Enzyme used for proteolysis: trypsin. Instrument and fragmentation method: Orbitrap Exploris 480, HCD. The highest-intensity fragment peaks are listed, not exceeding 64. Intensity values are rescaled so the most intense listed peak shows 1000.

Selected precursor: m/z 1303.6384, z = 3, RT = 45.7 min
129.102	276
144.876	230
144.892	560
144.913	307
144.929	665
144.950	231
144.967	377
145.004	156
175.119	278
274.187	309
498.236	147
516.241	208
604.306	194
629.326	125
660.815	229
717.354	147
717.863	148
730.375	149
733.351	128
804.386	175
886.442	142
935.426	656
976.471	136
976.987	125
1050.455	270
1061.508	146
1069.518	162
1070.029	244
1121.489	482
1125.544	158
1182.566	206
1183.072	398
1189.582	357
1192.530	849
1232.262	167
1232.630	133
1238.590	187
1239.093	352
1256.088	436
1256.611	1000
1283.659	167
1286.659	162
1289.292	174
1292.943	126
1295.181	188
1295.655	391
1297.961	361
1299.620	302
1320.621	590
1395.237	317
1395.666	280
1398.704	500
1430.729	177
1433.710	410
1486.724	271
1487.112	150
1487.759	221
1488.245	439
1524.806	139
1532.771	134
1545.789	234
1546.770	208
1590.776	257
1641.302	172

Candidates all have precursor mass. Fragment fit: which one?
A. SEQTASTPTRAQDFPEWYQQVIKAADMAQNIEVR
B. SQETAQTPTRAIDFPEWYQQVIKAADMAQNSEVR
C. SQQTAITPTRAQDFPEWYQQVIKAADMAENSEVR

C. The number of matched b and y ions is 2 for A, 10 for B and 27 for C.

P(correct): 0.99
Fragment assignments:
y11	1192.53
y8	935.43
y12	1320.62
b13	1398.70
y10	1121.49
y21 2+	1256.09
y13	1433.71
y20 2+ isotope	1183.07
prec-NH3 3+	1297.96
b21 2+ isotope	1239.09
y2	274.19
y1	175.12
y9	1050.46
b14	1545.79
y12 2+	660.82
b26 2+	1487.76
b5	516.24
y20 2+	1182.57
y5	604.31
b21 2+	1238.59
y7	804.39
b12	1283.66
y18 2+	1069.52
y19-NH3 2+	1125.54
b7	730.38
y13 2+	717.35
b5-H2O	498.24
b16 2+	886.44
y17 2+	976.47
y14	1532.77
y6	733.35
b6	629.33